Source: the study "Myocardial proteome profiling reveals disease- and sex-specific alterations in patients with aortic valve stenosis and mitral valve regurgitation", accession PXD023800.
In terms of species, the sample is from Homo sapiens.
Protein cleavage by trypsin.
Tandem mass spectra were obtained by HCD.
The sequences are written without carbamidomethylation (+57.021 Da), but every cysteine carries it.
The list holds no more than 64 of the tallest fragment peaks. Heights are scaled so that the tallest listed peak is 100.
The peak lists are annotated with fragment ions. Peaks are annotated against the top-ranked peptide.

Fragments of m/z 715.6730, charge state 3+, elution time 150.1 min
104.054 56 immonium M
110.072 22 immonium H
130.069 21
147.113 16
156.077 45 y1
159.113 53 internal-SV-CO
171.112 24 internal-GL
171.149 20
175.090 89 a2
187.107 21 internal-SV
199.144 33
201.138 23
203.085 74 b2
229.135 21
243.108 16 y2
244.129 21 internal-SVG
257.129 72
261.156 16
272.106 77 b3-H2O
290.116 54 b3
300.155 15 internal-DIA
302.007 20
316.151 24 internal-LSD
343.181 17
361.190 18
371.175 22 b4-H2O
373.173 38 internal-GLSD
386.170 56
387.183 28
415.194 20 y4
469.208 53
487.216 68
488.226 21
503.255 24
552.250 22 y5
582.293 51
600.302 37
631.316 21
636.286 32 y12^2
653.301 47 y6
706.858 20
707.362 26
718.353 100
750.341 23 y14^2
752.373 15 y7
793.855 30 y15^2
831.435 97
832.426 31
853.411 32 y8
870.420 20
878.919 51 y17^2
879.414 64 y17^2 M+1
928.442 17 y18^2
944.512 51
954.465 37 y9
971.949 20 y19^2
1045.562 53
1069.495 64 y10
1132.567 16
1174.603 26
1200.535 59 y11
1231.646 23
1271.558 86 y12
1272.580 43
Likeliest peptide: MASVGLSDIAMDTTVTHATSH - confident
Modified residues: none; Molecular formula: C88H145N25O33S2; Share of listed intensity explained: 53%; Backbone bonds with an ion: 16 of 20; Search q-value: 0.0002; From protein: Basement membrane-specific heparan sulfate proteoglycan core protein (HSPG2, P98160); Residues: 702-722; Neutral mass: 2143.997 Da; Cleavage: one end was not made by the enzyme; Order not shown by the fragments: M1-A2, G5-L6, D8-I9, A18-T19